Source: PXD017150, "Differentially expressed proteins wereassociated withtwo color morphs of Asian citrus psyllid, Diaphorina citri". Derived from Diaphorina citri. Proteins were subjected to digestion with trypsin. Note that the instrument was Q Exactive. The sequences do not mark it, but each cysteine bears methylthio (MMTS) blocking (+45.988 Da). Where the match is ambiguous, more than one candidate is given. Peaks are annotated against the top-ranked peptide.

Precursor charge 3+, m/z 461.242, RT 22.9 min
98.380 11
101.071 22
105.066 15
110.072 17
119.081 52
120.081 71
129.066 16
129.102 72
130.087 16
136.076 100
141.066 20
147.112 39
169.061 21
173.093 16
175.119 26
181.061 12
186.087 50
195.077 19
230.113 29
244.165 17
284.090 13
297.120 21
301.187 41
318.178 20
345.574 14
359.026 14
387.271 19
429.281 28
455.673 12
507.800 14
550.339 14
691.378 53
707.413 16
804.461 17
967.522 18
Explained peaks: 147.112 y1 +K, 244.165 y2 +P, 301.187 y3 +G, 429.281 y4 +K, 691.378 y6 +FD, 804.461 y7 +I, 967.522 y8 +Y, 230.113 b2 +TQ, 129.102 y1-H2O, 130.087 y1-NH3, 186.087 int QG, 101.071 Q immonium, 120.081 F immonium, 136.076 Y immonium
Candidate: TQGQYIFDKGPK
Confidence in the match: near certain
Modifications: none | Elemental formula: C63H96N16O19 | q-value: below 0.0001 | Protein: Membrane alanyl aminopeptidase-like (LOC103515108, A0A3Q0J5K1) | Residues: 58-69